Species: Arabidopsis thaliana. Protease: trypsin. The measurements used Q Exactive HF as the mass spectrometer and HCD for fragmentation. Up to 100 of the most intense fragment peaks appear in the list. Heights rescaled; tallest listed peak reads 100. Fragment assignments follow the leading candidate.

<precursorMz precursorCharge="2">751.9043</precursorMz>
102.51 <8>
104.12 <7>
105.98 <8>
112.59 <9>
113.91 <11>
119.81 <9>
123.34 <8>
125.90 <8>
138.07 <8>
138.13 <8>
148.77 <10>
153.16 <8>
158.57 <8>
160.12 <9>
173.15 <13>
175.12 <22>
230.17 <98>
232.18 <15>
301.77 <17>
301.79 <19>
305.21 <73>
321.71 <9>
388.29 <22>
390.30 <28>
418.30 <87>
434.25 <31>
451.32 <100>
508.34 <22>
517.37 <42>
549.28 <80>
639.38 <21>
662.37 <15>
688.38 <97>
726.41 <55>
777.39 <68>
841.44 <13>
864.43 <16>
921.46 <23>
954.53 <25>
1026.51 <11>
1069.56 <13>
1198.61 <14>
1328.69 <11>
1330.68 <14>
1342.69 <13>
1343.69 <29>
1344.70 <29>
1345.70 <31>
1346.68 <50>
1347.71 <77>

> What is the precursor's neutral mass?
1501.794 Da, calculated as (m/z − 1.00728) × 2.

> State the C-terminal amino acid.
Lysine (K).

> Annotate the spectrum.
[(451.32, "y1 +K[+304.2071]"), (639.38, "y3 +GM"), (726.41, "y4 +S"), (841.44, "y5 +D"), (954.53, "y6 +I"), (1069.56, "y7 +D"), (434.25, "b1 +[+304.2071]-E"), (549.28, "b2 +D"), (662.37, "b3 +I"), (777.39, "b4 +D"), (864.43, "b5 +S"), (921.46, "b6 +G"), (305.21, "whole tag")]

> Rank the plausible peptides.
[+304.2071]-EDIDSGMK[+304.2071] (high)